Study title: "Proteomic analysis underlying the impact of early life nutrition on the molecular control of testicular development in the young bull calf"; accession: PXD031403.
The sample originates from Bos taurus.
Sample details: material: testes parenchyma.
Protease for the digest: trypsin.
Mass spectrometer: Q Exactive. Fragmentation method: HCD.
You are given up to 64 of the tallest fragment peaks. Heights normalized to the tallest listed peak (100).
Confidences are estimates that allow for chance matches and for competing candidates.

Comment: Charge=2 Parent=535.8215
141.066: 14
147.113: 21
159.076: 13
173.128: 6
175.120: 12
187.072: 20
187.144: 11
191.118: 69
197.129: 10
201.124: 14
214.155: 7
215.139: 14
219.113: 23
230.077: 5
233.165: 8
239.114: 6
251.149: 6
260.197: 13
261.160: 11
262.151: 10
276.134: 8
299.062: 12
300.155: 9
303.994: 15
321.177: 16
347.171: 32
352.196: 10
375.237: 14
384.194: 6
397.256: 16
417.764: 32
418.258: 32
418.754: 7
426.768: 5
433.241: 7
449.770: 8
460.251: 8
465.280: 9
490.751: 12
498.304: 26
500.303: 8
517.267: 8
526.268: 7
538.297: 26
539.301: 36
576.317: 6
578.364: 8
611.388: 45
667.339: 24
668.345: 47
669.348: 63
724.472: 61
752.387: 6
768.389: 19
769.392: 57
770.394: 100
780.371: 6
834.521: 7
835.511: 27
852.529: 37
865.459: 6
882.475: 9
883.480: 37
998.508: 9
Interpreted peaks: 147.113 (y1+ +K), 260.197 (y2+ +L), 397.256 (y3+ +H), 498.304 (y4+ +T), 611.388 (y5+ +I), 724.472 (y6+ +I), 852.529 (y7+ +Q), 426.768 (y7++), 500.303 (y8++ +F), 219.113 (b2+ +AF), 347.171 (b3+ +Q), 460.251 (b4+ +I), 834.521 (y7-H2O+), 835.511 (y7-NH3+), 417.764 (y7-H2O++), 418.258 (y7-NH3++), 191.118 (a2+), 352.196 (ITH internal), 465.280 (IITH internal)
Top hit: AFQIITHLK (very high, 99%)
Modified residues: none
Chemical formula: C51H83N13O12
Mass error: +0.0 ppm
Matched intensity: 39%
Organism: Bos taurus
Residues the ladder does not order: none
Another precursor seems to contribute: ADLTEYLSR (2+), giving 175.120 (y1+), 187.072 (b2+), 262.151 (y2+), 300.155 (b3+), 375.237 (y3+), 538.297 (y4+), 667.339 (y5+), 768.389 (y6+)